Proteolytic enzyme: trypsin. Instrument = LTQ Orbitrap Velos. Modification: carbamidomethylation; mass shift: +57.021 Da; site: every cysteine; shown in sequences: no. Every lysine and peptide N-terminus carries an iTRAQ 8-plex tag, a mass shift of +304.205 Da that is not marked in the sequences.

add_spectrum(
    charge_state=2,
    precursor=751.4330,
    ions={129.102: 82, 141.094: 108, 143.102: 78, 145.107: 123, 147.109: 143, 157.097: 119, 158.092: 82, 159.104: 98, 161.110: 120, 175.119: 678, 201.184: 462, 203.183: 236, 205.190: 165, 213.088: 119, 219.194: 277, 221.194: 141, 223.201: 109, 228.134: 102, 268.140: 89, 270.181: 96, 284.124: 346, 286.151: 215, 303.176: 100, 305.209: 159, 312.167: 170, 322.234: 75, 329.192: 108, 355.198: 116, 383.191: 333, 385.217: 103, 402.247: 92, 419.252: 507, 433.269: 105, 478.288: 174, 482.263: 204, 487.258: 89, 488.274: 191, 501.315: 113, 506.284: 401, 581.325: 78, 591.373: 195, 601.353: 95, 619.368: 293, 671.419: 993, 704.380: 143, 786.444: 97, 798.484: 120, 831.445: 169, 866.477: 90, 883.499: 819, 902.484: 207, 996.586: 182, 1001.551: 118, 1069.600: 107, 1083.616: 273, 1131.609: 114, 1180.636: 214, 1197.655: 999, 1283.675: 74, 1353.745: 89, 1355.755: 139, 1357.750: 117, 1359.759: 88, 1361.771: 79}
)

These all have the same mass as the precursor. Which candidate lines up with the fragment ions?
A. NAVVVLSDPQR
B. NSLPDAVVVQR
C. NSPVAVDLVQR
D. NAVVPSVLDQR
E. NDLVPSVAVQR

Option B.

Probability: 0.99
Peak identities:
| m/z | ion |
|---|---|
| 175.119 | y1 |
| 303.176 | y2 |
| 402.247 | y3 |
| 501.315 | y4 |
| 671.419 | y6 |
| 786.444 | y7 |
| 883.499 | y8 |
| 996.586 | y9 |
| 1083.616 | y10 |
| 419.252 | b1 |
| 506.284 | b2 |
| 619.368 | b3 |
| 831.445 | b5 |
| 902.484 | b6 |
| 1001.551 | b7 |
| 158.092 | y1-NH3 |
| 286.151 | y2-NH3 |
| 385.217 | y3-NH3 |
| 866.477 | y8-NH3 |
| 488.274 | b2-H2O |
| 601.353 | b3-H2O |
| 478.288 | a2 |
| 591.373 | a3 |
| 213.088 | int(PD) |
| 228.134 | int(VQ) |
| 270.181 | int(AVV) |
| 284.124 | int(PDA) |
| 383.191 | int(PDAV) |
| 482.263 | int(PDAVV) |
| 581.325 | int(PDAVVV) |
| 305.209 | tag ion |